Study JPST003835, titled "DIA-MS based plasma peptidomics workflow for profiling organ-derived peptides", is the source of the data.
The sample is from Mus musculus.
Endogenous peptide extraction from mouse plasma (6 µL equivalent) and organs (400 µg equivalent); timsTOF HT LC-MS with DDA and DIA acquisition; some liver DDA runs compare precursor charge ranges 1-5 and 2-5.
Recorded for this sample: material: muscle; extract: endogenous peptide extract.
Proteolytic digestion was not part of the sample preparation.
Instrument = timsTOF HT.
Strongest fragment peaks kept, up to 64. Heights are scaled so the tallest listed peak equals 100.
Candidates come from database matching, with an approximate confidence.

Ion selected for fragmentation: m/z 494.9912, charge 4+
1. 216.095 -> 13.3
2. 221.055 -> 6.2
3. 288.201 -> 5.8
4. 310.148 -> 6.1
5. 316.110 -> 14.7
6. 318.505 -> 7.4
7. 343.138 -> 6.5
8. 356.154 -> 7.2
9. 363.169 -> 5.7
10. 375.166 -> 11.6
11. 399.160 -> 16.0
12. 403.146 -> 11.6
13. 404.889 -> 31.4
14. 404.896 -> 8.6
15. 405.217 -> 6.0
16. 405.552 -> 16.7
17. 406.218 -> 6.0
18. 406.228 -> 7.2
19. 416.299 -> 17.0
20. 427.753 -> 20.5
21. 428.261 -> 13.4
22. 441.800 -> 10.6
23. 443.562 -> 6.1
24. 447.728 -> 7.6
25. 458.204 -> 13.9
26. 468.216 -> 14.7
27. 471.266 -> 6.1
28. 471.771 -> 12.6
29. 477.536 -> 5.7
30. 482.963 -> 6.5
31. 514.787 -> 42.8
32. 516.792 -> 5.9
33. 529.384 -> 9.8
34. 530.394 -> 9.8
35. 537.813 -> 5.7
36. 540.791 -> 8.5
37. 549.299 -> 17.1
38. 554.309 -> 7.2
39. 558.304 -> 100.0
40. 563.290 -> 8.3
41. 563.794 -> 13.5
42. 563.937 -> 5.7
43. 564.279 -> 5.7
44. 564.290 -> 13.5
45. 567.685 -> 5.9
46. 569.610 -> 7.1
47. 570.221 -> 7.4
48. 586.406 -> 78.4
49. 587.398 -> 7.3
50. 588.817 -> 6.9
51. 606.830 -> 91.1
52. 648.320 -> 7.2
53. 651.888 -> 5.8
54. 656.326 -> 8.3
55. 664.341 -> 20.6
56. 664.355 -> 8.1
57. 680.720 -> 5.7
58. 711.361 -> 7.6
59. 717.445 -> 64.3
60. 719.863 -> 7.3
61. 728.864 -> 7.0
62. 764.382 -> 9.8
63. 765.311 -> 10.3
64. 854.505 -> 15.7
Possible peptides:
1. FSQSAEDPSSSHMGIKIR: secure, 99%
Modifications: none
Monoisotopic mass: 1975.9422 Da
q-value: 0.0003
Protein match: Seminal vesicle secretory protein 5 (Svs5, P30933)
Location: 26-43
Taxon: Mus musculus
Fragment annotation: 288.201 (y2) | 416.299 (y3) | 529.384 (y4) | 586.406 (y5) | 717.445 (y6) | 854.505 (y7) | 427.753 (y7^2+) | 471.266 (y8^2+) | 514.787 (y9^2+) | 558.304 (y10^2+) | 606.830 (y11^2+) | 404.889 (y11^3+) | 664.341 (y12^2+) | 728.864 (y13^2+) | 764.382 (y14^2+) | 363.169 (b3) | 765.311 (b7) | 549.299 (y10-18^2+) | 719.863 (y13-18^2+) | 399.160 (int. SSSH) | 403.146 (int. SAED)